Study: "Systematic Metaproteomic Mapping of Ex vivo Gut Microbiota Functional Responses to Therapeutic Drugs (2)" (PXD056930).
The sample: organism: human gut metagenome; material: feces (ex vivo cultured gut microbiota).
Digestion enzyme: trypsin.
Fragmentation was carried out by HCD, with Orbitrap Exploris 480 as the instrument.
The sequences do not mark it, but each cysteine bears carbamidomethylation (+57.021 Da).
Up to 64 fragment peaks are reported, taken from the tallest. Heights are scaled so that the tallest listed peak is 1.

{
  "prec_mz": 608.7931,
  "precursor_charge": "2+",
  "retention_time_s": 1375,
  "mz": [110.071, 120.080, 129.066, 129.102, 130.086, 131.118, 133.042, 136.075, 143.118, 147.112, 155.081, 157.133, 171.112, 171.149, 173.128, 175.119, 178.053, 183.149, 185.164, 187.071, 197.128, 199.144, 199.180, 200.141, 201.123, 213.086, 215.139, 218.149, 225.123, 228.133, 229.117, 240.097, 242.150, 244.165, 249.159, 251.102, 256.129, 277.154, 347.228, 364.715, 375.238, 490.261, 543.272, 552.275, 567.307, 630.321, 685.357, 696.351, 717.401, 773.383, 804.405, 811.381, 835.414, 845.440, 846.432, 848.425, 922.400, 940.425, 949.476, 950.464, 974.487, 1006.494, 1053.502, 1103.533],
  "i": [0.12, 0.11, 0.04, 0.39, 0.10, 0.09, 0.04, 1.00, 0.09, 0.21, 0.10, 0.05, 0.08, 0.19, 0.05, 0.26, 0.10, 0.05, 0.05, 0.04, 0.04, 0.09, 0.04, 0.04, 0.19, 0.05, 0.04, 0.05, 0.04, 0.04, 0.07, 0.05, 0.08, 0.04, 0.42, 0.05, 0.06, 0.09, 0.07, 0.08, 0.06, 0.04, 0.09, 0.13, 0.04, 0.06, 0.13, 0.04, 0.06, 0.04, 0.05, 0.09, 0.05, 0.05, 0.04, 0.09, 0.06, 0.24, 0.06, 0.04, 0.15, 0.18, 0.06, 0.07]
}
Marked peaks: 147.112: y1 +K | 347.228: y3 +TV | 567.307: y5 +GY | 696.351: y6 +E | 811.381: y7 +D | 940.425: y8 +E | 1053.502: y9 +L | 277.154: b2 +YL | 129.102: y1-H2O | 130.086: y1-NH3 | 249.159: a2 | 136.075: imm. Y
Best candidate: YLEDEGYTVK (99%)
Elemental formula: C55H81N11O20
Monoisotopic mass: 1215.5659 Da
Precursor mass error: +4.7 ppm
Bonds covered: 7 of 9
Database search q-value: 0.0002
Residues the ladder does not order: G6-Y7, T8-V9